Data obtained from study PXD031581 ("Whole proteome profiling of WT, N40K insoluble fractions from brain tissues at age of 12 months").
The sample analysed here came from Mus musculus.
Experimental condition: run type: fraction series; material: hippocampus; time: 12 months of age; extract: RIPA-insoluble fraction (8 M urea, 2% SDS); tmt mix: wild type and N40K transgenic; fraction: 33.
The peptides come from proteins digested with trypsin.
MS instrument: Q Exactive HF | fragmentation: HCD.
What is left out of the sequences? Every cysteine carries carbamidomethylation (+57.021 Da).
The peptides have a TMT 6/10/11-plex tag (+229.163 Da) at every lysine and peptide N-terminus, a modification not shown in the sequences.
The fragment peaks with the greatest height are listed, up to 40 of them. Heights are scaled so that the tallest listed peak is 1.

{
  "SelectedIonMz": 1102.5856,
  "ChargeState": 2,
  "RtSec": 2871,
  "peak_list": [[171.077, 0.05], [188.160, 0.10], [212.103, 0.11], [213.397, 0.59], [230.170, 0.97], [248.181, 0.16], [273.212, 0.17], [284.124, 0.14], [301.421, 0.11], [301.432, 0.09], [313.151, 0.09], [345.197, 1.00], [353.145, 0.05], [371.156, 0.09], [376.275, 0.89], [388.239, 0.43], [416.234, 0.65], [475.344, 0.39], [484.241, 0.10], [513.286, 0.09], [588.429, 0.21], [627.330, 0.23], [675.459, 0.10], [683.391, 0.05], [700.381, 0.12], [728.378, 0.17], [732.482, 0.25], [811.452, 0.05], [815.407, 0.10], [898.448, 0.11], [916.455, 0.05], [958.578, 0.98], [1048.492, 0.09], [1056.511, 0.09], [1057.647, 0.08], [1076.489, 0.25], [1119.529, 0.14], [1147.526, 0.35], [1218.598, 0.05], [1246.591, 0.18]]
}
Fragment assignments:
376.275 → y(1) +K
475.344 → y(2) +V
588.429 → y(3) +L
675.459 → y(4) +S
732.482 → y(5) +G
958.578 → y(7) +PE
1057.647 → y(8) +V
345.197 → b(1) +D
416.234 → b(2) +A
513.286 → b(3) +P
627.330 → b(4) +N
728.378 → b(5) +T
815.407 → b(6) +S
916.455 → b(7) +T
1076.489 → b(8) +C
1147.526 → b(9) +A
1246.591 → b(10) +V
898.448 → b(7)-H2O
388.239 → a(2)
700.381 → a(5)
1048.492 → a(8)
1119.529 → a(9)
1218.598 → a(10)
212.103 → int(PN)
284.124 → int(PEG)
313.151 → int(PNT)
371.156 → int(PEGS)
484.241 → int(PEGSL)
230.170 → whole tag
Top hit: DAPNTSTCAVPEGSLVK - 0.99
Elemental formula: C88[13C]8H160N22[15N]2O32S | Matched intensity: 85% | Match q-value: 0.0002 | From protein: G protein-regulated inducer of neurite outgrowth 3 (Gprin3, Q8BWS5) | Neutral mass: 2203.157 Da | Stretches of unproven order: P11-E12